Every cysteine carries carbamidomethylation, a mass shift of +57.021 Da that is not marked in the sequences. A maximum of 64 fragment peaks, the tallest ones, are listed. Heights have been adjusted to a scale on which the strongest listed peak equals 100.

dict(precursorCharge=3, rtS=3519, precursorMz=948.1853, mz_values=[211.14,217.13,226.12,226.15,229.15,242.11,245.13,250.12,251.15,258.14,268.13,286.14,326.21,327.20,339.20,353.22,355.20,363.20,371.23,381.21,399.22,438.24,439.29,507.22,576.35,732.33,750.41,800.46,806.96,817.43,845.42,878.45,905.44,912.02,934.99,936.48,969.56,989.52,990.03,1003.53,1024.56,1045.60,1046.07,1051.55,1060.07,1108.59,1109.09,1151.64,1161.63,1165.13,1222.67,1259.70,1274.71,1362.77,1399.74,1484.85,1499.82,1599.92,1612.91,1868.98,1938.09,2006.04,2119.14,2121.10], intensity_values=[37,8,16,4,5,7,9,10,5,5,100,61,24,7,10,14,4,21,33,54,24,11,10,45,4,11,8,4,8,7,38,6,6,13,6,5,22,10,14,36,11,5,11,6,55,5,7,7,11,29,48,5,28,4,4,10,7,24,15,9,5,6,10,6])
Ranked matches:
* SPTIPFFDPQIPKLTDLENLHLPLP, very likely
Modifications: none | Calculated mass: 2841.5317 Da
Fragment annotation: 268.13 -> b3-H2O; 286.14 -> b3; 381.21 -> b4-H2O; 1222.67 -> y21(2+); 507.22 -> internal PFFD; 211.14 -> y2-H2O; 371.23 -> a4; 1165.13 -> y20-H2O(2+); 326.21 -> y3; 1599.92 -> y14; 399.22 -> b4; 969.56 -> y17(2+); 226.12 -> internal PQ; 912.02 -> y16-H2O(2+); 732.33 -> internal PFFDPQ; 1484.85 -> y13-H2O; 339.20 -> internal PQI; 439.29 -> y4; 245.13 -> internal PF; 217.13 -> internal PF-CO; 905.44 -> b8; 258.14 -> a3; 251.15 -> internal LH; 1045.60 -> y9; 1938.09 -> y17; 229.15 -> y2; 800.46 -> y14(2+); 226.15 -> internal PK; 576.35 -> y5

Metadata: Origin (species): Homo sapiens. The technique used to fragment the peptides was HCD.